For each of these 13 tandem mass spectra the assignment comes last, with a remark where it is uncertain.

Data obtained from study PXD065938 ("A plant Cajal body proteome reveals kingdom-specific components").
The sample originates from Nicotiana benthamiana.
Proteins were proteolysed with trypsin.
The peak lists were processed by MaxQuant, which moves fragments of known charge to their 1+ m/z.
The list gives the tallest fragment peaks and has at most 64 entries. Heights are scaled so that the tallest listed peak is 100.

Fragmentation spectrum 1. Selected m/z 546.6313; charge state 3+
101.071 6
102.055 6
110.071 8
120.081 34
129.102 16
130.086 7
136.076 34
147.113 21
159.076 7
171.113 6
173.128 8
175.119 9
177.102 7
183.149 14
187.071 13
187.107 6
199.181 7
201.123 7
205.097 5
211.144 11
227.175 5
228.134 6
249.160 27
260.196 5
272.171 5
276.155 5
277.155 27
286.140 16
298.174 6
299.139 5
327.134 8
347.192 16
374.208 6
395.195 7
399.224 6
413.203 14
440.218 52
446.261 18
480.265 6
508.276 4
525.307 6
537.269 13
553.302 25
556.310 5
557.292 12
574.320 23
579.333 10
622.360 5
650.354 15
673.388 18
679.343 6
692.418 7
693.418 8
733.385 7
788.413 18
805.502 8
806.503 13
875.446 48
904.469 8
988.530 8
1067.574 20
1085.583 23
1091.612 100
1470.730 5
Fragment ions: 101.071 is Q immonium, 102.055 is E immonium, 129.102 is y1-H2O+, 130.086 is y1-NH3+, 136.076 is Y immonium, 147.113 is y1+, 171.113 is int VA, 173.128 is int LS-CO, 183.149 is int LP-CO, 201.123 is int LS, 211.144 is int LP, 228.134 is int VQ, 249.160 is a2+, 276.155 is y2+, 277.155 is b2+, 298.174 is int PLS, 299.139 is int YY-CO, 327.134 is int YY, 347.192 is y3+, 374.208 is int YLP, 413.203 is int PLSD, 440.218 is b3+, 446.261 is y4+, 525.307 is a4+, 537.269 is int YYLP, 553.302 is b4+, 556.310 is y5-H2O+, 557.292 is y5-NH3+, 574.320 is y5+, 622.360 is a5+, 650.354 is b5+, 673.388 is y6+, 788.413 is y7+, 875.446 is y8+, 988.530 is y9+, 1067.574 is y10-H2O+, 1085.583 is y10+
Possible peptides:
1) IYYLPLSDVQVAEK [0.75]

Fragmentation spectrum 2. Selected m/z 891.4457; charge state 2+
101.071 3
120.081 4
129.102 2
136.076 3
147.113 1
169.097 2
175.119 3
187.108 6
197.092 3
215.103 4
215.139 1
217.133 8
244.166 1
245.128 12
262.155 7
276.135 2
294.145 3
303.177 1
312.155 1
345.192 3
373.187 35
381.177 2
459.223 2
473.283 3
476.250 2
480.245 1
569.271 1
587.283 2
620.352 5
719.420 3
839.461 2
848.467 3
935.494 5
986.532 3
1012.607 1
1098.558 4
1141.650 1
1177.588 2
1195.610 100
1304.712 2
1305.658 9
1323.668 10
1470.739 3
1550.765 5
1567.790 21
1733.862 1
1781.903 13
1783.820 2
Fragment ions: 101.071 is Q immonium, 120.081 is F immonium, 136.076 is Y immonium, 175.119 is y1+, 187.108 is a2+, 197.092 is b2-H2O+, 215.103 is b2+, 217.133 is int PF-CO, 245.128 is int PF, 276.135 is int FQ, 294.145 is b3-H2O+, 303.177 is y2+, 312.155 is b3+, 373.187 is int PFQ, 459.223 is b4+, 473.283 is y4+, 569.271 is b5-H2O+, 587.283 is b5+, 620.352 is y5+, 719.420 is y6+, 848.467 is y7+, 935.494 is y8+, 1098.558 is y9+, 1195.610 is y10+, 1305.658 is y11-H2O+, 1323.668 is y11+, 1470.739 is y12+, 1550.765 is y13-NH3+, 1567.790 is y13+
Possible peptides:
1) [Delta:H(2)C(2)]-STPFQPYSEVFGLQR [0.85]

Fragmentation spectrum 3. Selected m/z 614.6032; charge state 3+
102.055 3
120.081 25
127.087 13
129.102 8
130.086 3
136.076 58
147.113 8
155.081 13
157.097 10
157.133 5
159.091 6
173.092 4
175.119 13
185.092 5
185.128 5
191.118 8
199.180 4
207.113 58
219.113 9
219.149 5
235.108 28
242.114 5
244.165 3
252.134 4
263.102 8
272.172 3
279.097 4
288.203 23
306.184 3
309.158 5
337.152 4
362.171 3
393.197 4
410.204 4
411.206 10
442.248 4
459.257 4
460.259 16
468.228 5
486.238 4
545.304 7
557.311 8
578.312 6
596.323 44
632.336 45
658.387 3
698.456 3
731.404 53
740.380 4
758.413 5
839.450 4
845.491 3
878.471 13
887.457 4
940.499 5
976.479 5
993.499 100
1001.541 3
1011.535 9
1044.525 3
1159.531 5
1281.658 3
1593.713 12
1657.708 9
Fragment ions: none made
Possible peptides: not identified

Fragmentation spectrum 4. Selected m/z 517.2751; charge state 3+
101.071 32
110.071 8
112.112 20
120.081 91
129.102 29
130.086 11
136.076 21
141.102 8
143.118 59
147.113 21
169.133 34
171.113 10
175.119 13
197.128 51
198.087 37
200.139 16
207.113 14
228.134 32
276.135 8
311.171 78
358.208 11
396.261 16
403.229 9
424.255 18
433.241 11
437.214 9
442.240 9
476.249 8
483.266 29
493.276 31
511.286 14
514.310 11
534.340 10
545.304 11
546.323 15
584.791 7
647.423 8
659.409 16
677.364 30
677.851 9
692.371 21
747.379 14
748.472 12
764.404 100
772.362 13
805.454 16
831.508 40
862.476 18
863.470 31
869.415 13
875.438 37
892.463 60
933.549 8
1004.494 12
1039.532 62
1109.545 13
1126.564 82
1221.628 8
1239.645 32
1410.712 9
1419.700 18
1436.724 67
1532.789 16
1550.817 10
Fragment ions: 101.071 is Q immonium, 112.112 is a1+, 120.081 is F immonium, 129.102 is y1-H2O+, 130.086 is y1-NH3+, 136.076 is Y immonium, 147.113 is y1+, 169.133 is a2+, 197.128 is b2+, 200.139 is int NL-CO, 228.134 is int NL, 276.135 is int FQ, 311.171 is b3+, 358.208 is y3+, 396.261 is a4+, 424.255 is b4+, 476.249 is int LSFQ, 493.276 is b5-H2O+, 511.286 is b5+, 514.310 is y4+, 747.379 is y6-NH3+, 764.404 is y6+, 875.438 is y7-NH3+, 892.463 is y7+, 1039.532 is y8+, 1109.545 is y9-NH3+, 1126.564 is y9+, 1221.628 is y10-H2O+, 1239.645 is y10+, 1410.712 is y12+
Possible peptides:
1) [Delta:H(2)C(2)]-IGNLSFQSYRPNK [0.90]

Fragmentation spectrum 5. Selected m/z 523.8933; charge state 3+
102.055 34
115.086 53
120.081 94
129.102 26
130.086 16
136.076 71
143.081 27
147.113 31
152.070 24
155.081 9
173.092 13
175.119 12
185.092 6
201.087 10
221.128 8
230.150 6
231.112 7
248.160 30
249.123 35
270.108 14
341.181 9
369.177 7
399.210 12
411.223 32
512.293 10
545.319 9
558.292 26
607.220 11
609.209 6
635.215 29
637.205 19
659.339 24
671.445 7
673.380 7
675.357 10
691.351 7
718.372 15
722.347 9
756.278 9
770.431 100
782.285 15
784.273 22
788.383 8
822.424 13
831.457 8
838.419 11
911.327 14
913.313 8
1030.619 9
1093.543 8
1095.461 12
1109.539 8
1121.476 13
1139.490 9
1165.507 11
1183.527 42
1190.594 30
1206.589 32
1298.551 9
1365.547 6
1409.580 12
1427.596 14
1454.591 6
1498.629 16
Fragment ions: 102.055 is E immonium, 115.086 is a2+, 120.081 is F immonium, 129.102 is y1-H2O+, 130.086 is y1-NH3+, 136.076 is Y immonium, 143.081 is b2+, 147.113 is y1+, 173.092 is int AE-CO, 201.087 is int AE, 221.128 is int TF-CO, 230.150 is y2-H2O+, 231.112 is int TF-H2O, 248.160 is y2+, 249.123 is int TF, 411.223 is y3+, 558.292 is y4+, 659.339 is y5+, 788.383 is y6+, 1165.507 is y9-H2O+, 1183.527 is y9+, 1298.551 is y10+, 1409.580 is y11-H2O+, 1427.596 is y11+, 1498.629 is y12+
Possible peptides:
1) AAEDPEFETFYTK with a sodium ion in place of a proton (+21.982 Da); the site is not settled [0.90]

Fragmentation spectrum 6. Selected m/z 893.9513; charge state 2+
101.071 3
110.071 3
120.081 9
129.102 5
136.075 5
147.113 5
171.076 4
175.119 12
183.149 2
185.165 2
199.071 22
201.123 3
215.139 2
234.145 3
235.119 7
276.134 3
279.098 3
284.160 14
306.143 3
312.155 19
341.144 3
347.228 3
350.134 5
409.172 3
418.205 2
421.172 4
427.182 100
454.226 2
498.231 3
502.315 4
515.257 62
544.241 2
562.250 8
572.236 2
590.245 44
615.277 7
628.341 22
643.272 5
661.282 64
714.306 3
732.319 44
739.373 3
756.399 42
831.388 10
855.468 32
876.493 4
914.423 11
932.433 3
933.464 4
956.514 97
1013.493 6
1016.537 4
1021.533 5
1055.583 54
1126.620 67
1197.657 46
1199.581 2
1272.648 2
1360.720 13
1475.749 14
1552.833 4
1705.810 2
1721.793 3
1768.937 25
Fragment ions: 101.071 is Q immonium, 136.075 is Y immonium, 171.076 is a2+, 175.119 is y1+, 199.071 is b2+, 201.123 is int VT, 279.098 is int DY, 284.160 is a3+, 306.143 is int YAA, 312.155 is b3+, 341.144 is int PGGE, 350.134 is int DYA, 409.172 is b4-H2O+, 418.205 is y4+, 421.172 is int DYAA, 427.182 is b4+, 498.231 is y5-NH3+, 515.257 is y5+, 562.250 is a5+, 572.236 is b5-H2O+, 590.245 is b5+, 628.341 is y6+, 643.272 is b6-H2O+, 661.282 is b6+, 714.306 is b7-H2O+, 732.319 is b7+, 739.373 is y7-NH3+, 756.399 is y7+, 831.388 is b8+, 855.468 is y8+, 914.423 is b9-H2O+, 932.433 is b9+, 956.514 is y9+, 1013.493 is b10-H2O+, 1055.583 is y10+, 1126.620 is y11+, 1197.657 is y12+, 1272.648 is b12+, 1360.720 is y13+, 1475.749 is y14+
Possible peptides:
1) [Delta:H(2)C(2)]-DGIDYAAVTVQLPGGER [0.85]

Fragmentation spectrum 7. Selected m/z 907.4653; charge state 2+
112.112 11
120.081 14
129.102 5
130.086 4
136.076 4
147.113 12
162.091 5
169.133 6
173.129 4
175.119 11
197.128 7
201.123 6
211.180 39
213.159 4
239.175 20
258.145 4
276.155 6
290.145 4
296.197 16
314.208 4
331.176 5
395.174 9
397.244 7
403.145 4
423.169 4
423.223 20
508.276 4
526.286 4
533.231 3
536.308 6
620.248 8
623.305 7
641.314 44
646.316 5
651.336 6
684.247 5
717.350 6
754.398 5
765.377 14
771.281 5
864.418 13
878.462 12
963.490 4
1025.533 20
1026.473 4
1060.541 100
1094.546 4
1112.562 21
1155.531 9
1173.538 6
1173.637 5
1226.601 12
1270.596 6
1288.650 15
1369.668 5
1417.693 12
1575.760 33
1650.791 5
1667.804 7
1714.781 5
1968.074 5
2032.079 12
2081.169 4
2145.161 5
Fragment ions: 120.081 is F immonium, 169.133 is int PV-CO, 175.119 is y1+, 197.128 is int PV, 211.180 is a2+, 239.175 is b2+, 290.145 is y2+, 296.197 is b3+, 397.244 is b4+, 403.145 is int GTED, 508.276 is b5-H2O+, 526.286 is b5+, 533.231 is y4+, 623.305 is b6-H2O+, 641.314 is b6+, 646.316 is y5+, 717.350 is y6+, 754.398 is b7+, 864.418 is y7+, 963.490 is y8+, 1060.541 is y9+, 1288.650 is y11+, 1417.693 is y12+, 1575.760 is y14+
Possible peptides:
1) [Delta:H(2)C(2)]-VLGTEDLPVFALQDDR [0.85]

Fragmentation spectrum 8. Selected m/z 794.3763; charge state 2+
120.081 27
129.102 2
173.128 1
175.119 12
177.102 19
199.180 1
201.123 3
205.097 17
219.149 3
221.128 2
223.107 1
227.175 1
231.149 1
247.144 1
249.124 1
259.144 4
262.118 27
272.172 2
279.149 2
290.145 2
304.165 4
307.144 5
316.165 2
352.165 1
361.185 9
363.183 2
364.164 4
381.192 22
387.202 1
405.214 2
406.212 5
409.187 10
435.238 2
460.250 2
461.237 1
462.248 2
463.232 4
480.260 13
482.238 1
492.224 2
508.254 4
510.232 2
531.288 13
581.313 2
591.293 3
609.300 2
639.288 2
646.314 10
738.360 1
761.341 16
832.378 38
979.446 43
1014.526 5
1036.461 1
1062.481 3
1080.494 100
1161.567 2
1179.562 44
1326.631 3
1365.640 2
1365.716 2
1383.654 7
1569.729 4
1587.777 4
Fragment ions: none made
Possible peptides: unassigned

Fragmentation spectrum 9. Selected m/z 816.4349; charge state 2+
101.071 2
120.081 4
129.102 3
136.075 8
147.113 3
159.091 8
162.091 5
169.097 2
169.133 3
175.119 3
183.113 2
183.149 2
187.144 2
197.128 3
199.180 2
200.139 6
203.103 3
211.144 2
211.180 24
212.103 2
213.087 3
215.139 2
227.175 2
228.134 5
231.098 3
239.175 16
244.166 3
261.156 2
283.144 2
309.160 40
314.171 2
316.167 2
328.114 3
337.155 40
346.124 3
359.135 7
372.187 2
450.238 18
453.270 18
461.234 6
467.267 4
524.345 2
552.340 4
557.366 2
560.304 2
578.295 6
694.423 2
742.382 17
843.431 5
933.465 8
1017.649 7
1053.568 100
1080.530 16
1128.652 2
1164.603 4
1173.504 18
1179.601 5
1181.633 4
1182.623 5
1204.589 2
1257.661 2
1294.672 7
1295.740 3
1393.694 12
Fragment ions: 120.081 is F immonium, 129.102 is y1-H2O+, 147.113 is y1+, 211.180 is a2+, 239.175 is b2+, 261.156 is y2+, 314.171 is int VVD, 372.187 is y3-H2O+, 453.270 is b4+, 461.234 is y4+, 524.345 is a5+, 552.340 is b5+, 560.304 is y5+, 933.465 is y9+, 1080.530 is y10+, 1179.601 is y11+, 1393.694 is y13+
Possible peptides:
1) [Delta:H(2)C(2)]-LVVDVFSNTAVAENK [0.85]

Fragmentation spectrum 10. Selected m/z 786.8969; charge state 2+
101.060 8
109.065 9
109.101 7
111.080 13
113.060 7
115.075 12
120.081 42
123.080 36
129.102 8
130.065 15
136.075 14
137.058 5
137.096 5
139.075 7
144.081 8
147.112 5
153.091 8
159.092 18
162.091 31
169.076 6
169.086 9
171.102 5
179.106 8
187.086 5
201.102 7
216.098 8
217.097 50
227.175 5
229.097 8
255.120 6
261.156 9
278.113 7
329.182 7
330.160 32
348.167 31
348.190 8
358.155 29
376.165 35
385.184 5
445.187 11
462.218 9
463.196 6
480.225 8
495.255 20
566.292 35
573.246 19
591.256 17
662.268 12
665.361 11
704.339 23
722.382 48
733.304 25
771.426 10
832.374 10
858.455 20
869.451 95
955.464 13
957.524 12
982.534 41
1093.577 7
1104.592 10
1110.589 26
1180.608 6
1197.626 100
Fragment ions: 120.081 is F immonium, 129.102 is y1-H2O+, 147.112 is y1+, 159.092 is W immonium, 162.091 is a1+, 216.098 is int SQ, 261.156 is y2+, 329.182 is int SQI, 348.167 is a2+, 348.190 is y3+, 358.155 is b2-H2O+, 376.165 is b2+, 445.187 is b3-H2O+, 463.196 is b3+, 495.255 is y4+, 566.292 is y5+, 573.246 is b4-H2O+, 591.256 is b4+, 665.361 is y6+, 704.339 is b5+, 722.382 is y7+, 869.451 is y8+, 982.534 is y9+, 1110.589 is y10+, 1180.608 is y11-NH3+, 1197.626 is y11+
Possible peptides:
1) [Acetyl]-FWSQIFGVAFSNK [0.80]

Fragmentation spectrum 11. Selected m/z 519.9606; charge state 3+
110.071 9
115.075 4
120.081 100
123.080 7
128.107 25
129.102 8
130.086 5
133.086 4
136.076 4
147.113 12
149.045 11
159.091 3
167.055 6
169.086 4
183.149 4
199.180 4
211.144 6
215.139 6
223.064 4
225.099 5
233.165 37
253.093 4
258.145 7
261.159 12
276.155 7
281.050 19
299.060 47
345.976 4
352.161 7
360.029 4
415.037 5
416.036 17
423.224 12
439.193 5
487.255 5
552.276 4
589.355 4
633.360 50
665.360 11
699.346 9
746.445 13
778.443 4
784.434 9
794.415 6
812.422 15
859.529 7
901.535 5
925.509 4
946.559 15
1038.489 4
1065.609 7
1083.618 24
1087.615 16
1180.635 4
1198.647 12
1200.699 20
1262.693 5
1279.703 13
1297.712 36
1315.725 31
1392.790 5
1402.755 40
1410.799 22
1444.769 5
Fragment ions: none made
Possible peptides: unidentified

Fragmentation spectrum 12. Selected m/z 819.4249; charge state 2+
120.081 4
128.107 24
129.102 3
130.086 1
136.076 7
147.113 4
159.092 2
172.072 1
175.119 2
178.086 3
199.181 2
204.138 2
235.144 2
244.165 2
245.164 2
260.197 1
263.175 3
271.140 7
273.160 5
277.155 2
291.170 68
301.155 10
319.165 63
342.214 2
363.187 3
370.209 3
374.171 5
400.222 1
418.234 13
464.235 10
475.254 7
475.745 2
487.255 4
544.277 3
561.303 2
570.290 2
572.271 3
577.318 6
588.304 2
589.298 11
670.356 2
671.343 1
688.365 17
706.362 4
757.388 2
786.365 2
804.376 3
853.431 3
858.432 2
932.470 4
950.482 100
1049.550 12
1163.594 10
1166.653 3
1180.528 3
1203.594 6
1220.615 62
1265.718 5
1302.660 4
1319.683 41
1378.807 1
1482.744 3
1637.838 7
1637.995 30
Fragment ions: 120.081 is F immonium, 128.107 is a1+, 129.102 is y1-H2O+, 130.086 is y1-NH3+, 136.076 is Y immonium, 147.113 is y1+, 172.072 is int GN, 271.140 is int VGN, 291.170 is a2+, 301.155 is b2-H2O+, 319.165 is b2+, 363.187 is y3+, 370.209 is int VGNV, 374.171 is int PFE, 400.222 is b3-H2O+, 418.234 is b3+, 464.235 is y4+, 475.254 is b4+, 475.745 is y8++, 487.255 is int PFEI, 561.303 is a5+, 572.271 is b5-NH3+, 577.318 is y5+, 588.304 is int PFEIT, 589.298 is b5+, 670.356 is b6-H2O+, 671.343 is b6-NH3+, 688.365 is b6+, 706.362 is y6+, 853.431 is y7+, 950.482 is y8+, 1049.550 is y9+, 1163.594 is y10+, 1203.594 is y11-NH3+, 1220.615 is y11+, 1302.660 is y12-NH3+, 1319.683 is y12+, 1482.744 is y13+, 1637.838 is precursor+
Possible peptides:
1) [Acetyl]-IYVGNVPFEITSEK [0.35]

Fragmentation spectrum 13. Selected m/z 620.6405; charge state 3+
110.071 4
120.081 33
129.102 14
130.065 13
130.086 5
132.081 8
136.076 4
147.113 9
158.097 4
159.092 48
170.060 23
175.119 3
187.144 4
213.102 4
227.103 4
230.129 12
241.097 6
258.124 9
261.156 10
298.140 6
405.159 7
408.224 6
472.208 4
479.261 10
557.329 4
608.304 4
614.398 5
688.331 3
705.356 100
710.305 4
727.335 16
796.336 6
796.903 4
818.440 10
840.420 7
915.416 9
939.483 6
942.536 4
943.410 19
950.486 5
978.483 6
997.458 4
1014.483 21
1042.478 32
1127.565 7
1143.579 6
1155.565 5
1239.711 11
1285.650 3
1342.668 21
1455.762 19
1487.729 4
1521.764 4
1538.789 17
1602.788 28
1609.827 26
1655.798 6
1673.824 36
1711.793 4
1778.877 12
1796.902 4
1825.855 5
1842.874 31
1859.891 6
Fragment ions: none made
Possible peptides: unassigned